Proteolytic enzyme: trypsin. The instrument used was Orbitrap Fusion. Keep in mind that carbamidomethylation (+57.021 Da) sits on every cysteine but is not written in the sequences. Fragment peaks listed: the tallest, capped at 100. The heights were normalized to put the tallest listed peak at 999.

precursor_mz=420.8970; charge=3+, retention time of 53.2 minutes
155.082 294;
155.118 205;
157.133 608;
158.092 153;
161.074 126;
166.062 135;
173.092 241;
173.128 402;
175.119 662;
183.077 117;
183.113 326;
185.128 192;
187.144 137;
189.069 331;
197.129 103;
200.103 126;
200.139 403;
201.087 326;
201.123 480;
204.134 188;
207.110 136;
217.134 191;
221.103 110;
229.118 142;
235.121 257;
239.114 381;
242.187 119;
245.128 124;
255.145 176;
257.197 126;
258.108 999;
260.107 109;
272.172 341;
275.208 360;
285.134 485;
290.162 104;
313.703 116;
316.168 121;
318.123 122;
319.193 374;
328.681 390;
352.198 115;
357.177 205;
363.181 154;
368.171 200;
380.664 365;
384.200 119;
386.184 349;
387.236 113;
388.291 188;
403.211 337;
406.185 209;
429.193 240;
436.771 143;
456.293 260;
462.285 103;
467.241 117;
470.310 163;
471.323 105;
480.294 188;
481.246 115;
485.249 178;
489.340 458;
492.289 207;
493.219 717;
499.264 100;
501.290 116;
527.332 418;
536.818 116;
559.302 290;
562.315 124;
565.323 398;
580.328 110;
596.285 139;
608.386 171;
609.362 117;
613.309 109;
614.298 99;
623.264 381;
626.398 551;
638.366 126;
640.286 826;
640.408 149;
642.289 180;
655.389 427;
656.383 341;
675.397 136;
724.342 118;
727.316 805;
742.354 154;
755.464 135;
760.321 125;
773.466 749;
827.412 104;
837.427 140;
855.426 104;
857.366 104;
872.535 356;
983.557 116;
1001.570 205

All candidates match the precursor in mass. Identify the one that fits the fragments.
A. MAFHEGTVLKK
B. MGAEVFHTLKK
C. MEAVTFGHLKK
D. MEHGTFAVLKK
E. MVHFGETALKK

Option: B; peptide: MGAEVFHTLKK.

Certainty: confident, 99%
Explained peaks: 161.07 a2, 189.07 b2, 257.20 y2-H2O, 258.11 internal GAE, 260.11 b3, 275.21 y2, 313.70 y5(2+), 352.20 internal HTL, 357.18 internal GAEV, 368.17 internal FHT-H2O, 384.20 internal VFH, 386.18 internal FHT, 387.24 y6(2+), 388.29 y3, 436.77 y7(2+), 471.32 y4-H2O, 480.29 internal HTLK, 485.25 internal VFHT, 489.34 y4, 492.29 y8-H2O(2+), 499.26 internal FHTL, 501.29 y8(2+), 565.32 y10(2+), 608.39 y5-H2O, 626.40 y5, 755.46 y6-H2O, 773.47 y6, 872.54 y7, 983.56 y8-H2O, 1001.57 y8